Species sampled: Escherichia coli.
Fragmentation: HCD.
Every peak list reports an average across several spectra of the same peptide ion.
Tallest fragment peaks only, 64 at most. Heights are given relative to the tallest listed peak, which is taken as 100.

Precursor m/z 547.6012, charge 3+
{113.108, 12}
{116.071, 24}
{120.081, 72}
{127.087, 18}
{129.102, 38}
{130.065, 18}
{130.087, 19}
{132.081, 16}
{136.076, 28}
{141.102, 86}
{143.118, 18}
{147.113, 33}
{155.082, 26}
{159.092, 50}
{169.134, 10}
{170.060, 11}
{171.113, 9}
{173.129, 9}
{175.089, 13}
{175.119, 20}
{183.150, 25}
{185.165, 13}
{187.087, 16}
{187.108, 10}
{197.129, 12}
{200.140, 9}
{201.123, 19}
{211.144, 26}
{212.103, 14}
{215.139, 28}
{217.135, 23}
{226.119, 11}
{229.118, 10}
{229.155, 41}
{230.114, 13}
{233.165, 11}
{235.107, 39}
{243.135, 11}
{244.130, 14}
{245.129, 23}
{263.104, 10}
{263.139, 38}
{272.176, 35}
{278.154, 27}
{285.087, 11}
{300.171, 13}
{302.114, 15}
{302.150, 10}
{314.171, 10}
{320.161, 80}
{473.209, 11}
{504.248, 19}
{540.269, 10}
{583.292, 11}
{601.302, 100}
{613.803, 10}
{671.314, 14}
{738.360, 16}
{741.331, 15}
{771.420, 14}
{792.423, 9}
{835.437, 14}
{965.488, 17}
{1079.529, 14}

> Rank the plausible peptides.
IWDFNGGIHPPEMK 99%

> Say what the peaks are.
- 120.08: immonium F
- 129.10: y1-H2O
- 130.09: y1-NH3
- 147.11: y1
- 159.09: immonium W
- 272.18: a2
- 278.15: y2
- 300.17: b2
- 504.25: y4
- 540.27: y10 2+
- 583.29: y5-H2O
- 601.30: y5
- 613.80: y11 2+
- 671.31: y12 2+
- 738.36: y6
- 965.49: y9
- 1079.53: y10

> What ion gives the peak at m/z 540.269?
That peak, m/z 540.269, is y10 2+: the last 10 residues (NGGIHPPEMK), charge 2+.

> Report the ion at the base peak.
That peak, m/z 601.302, is y5: the last 5 residues (PPEMK), charge 1+.